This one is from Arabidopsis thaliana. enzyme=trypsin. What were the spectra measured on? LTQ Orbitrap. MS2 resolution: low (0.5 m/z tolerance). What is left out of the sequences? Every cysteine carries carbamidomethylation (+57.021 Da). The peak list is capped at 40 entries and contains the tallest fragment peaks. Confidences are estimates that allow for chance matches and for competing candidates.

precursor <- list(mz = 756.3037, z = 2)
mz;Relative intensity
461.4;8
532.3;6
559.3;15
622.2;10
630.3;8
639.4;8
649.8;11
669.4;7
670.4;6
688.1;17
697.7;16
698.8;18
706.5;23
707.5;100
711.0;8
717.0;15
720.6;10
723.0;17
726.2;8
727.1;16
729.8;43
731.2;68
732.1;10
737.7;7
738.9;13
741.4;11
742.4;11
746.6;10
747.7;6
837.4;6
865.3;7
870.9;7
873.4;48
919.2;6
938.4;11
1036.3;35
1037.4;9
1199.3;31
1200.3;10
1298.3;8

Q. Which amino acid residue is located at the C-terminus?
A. R, arginine.

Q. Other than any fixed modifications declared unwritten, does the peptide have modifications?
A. Yes. Present: phosphorylation on S9.

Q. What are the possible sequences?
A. VNVYYNEAS(ph)CGR (very high, 99%)

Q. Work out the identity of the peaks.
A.
| m/z | ion |
|---|---|
| 559.3 | y(4) |
| 630.3 | y(5) |
| 873.4 | y(7) |
| 1036.3 | y(8) |
| 1199.3 | y(9) |
| 1298.3 | y(10) |
| 649.8 | y(10) 2+ |
| 639.4 | b(5) |
| 461.4 | y(4)-H3PO4 |
| 532.3 | y(5)-H3PO4 |
| 938.4 | y(8)-H3PO4 |
| 622.2 | b(5)-NH3 |
| 865.3 | b(7)-NH3 |
| 707.5 | precursor-H3PO4 2+ |
| 1037.4 | y(8) M+1 |
| 1200.3 | y(9) M+1 |